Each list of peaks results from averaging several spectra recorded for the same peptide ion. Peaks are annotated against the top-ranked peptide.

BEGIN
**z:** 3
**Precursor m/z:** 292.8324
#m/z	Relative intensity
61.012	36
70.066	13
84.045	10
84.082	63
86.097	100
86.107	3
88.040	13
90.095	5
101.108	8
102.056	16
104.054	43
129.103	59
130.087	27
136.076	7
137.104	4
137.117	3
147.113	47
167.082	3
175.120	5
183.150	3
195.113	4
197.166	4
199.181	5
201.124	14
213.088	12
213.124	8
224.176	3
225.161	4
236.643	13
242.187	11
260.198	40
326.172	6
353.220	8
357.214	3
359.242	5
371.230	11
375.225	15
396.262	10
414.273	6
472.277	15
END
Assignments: y(1) +K (147.11), y(2) +L (260.20), y(3) +D (375.23), b(2) +KL (242.19), b(3) +E (371.23), y(1)-H2O (129.10), y(1)-NH3 (130.09), y(3)-H2O (357.21), b(2)-H2O (224.18), b(2)-NH3 (225.16), b(3)-H2O (353.22), a(1) (101.11), imm(E-H2O) (84.05), imm(K-NH3) (84.08), imm(L/I) (86.10), imm(D) (88.04), imm(E) (102.06), imm(M) (104.05)
Match: KLEMDLK
Estimated confidence: medium
Competing matches: GYAIPDLK [very low]
Another sequence also explains some of the peaks.

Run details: The sample material stems from Mus musculus. Fragmentation used: HCD.